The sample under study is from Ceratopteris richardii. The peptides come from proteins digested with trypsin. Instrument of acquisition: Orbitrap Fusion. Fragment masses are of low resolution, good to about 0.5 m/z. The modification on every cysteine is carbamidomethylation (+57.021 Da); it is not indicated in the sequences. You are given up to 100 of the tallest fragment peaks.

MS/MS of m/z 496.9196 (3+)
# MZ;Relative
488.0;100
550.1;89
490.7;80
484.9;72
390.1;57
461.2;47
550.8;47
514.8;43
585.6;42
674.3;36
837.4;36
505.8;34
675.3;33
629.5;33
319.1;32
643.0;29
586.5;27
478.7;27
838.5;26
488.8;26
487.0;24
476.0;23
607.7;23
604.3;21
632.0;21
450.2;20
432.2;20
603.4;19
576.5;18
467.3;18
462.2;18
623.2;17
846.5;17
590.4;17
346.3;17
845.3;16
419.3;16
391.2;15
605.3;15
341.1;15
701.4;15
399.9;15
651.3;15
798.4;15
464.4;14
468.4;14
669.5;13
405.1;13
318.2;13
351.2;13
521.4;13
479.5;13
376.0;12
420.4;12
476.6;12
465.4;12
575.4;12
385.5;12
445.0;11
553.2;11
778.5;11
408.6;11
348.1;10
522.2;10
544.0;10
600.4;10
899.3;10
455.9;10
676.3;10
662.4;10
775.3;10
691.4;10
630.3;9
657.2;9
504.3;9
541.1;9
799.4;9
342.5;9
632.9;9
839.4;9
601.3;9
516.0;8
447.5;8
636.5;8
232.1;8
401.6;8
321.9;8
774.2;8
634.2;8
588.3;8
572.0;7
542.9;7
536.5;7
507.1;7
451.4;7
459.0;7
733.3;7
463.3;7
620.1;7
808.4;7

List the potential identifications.
AHLLAYETEAASGR 99%

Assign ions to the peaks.
b(10)++ = 550.1, y(4) = 390.1, y(5) = 461.2, b(9)++ = 514.8, b(11)++ = 585.6, b(9)-H2O++ = 505.8, b(12)++ = 629.5, y(3) = 319.1, b(8)++ = 450.2, y(5) isotope = 462.2, y(6) = 590.4, y(7)++ = 346.3, y(4) isotope = 391.2, b(7)++ = 399.9, b(6)-H2O = 651.3, b(7) = 798.4, b(8) = 899.3, y(7) = 691.4, b(7) isotope = 799.4, y(2) = 232.1

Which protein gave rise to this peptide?
NAD-dependent epimerase/dehydratase domain-containing protein (KP509_11G093700, A0A8T2TRT6), residues 231 to 244.

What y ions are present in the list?
y2, y3, y4, y5, y6 and y7.